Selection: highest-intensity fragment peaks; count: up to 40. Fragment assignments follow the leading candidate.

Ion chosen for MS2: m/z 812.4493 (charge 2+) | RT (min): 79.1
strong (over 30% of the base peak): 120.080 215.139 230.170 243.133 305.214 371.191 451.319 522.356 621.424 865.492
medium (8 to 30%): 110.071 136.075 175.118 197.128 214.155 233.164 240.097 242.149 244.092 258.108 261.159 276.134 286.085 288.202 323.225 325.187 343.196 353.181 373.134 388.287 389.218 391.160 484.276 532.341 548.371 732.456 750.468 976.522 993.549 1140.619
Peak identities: y1 +K(tmtpro) at 451.32, y2 +A at 522.36, y3 +V at 621.42, y4 +E at 750.47, y5 +D at 865.49, y6 +Q at 993.55, y7 +F at 1140.62, b2 +LE at 243.13, b3 +Q at 371.19, b4 +L at 484.28, y4-H2O at 732.46, y6-NH3 at 976.52, b3-H2O at 353.18, a2 at 215.14, a3 at 343.20, QL-CO internal at 214.16, LF-CO internal at 233.16, EQ-H2O internal at 240.10, QL internal at 242.15, QD internal at 244.09, EQ internal at 258.11, LF internal at 261.16, FQ internal at 276.13, QDE internal at 373.13, QLF internal at 389.22, FQD internal at 391.16, immonium F at 120.08, intact tag at 305.21
Potential peptides:
  LEQLFQDEVAK(tmtpro) (confidence 0.99)
PTMs: a TMTpro tag on K11; Chemical formula: C67[13C]7H119N15[15N]2O23; Mass error: +0.0 ppm; Explained intensity: 80%; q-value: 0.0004; Protein: Plectin (Plec, Q9QXS1); Species: Mus musculus; Precursor neutral mass: 1622.884 Da

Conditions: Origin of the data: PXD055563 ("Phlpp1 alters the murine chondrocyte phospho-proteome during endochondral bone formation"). The sample derives from Mus musculus. The proteins had been digested by trypsin. Instrument | Orbitrap Fusion Lumos.